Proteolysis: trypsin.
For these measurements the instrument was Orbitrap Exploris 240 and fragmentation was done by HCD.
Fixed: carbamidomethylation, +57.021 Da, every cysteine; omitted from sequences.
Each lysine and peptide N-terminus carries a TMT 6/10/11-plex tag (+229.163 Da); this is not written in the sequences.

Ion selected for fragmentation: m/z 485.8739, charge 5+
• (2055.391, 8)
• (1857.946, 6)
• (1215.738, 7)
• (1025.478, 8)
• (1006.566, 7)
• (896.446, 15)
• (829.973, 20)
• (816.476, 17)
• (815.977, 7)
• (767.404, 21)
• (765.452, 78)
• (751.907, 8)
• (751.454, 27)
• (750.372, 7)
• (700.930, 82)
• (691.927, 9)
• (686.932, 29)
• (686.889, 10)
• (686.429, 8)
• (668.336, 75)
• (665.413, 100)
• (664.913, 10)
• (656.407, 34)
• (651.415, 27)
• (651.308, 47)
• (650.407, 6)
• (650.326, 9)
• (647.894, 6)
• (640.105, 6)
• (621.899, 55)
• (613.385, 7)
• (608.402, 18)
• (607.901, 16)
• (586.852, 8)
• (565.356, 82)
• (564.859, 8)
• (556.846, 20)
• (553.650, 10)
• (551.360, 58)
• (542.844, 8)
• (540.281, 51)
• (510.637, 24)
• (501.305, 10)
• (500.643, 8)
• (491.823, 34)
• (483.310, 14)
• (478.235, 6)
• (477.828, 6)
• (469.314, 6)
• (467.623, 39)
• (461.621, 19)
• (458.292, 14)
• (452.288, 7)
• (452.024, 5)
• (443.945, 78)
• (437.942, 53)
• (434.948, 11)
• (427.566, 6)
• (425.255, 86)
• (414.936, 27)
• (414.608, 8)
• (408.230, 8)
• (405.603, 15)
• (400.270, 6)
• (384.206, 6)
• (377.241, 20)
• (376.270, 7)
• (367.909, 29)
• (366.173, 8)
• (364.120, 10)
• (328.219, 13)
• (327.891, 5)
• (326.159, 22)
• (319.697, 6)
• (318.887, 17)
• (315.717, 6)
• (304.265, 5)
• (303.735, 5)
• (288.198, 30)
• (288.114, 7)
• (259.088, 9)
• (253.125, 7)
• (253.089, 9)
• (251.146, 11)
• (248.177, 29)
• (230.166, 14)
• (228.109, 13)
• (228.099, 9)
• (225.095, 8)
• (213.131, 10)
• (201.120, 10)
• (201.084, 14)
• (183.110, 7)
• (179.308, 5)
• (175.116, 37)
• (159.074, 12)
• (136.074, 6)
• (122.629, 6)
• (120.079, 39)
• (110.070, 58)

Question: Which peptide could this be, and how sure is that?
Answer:
1. KRAPAFLSAEEVQDHLR, probability 99%

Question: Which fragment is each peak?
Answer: 110.07: Imm-H; 120.08: Imm-F; 159.07: SA internal; 175.12: y1; 183.11: LS-H2O internal; 201.08: AE internal; 201.12: LS internal; 213.13: y3²⁺; 225.10: DH-CO internal; 230.17: intact tag; 251.15: HL internal; 253.09: DH internal; 259.09: EE internal; 288.11: SAE internal; 288.20: y2; 326.16: y5-NH3²⁺; 328.22: b5³⁺; 366.17: DHL internal; 377.24: b6³⁺; 384.21: y6²⁺; 408.23: y3-NH3; 414.94: b7³⁺; 425.26: y3; 443.95: b8³⁺; 467.62: b9³⁺; 483.31: b5-NH3²⁺; 491.82: b5²⁺; 510.64: b10³⁺; 540.28: y4; 553.65: b11³⁺; 556.85: b6-NH3²⁺; 565.36: b6²⁺; 613.39: b7-NH3²⁺; 621.90: b7²⁺; 650.33: y5-H2O; 651.31: y5-NH3; 656.41: b8-H2O²⁺; 665.41: b8²⁺; 668.34: y5; 691.93: b9-H2O²⁺; 700.93: b9²⁺; 750.37: y6-NH3; 765.45: b10²⁺; 767.40: y6; 829.97: b11²⁺; 896.45: y7; 1025.48: y8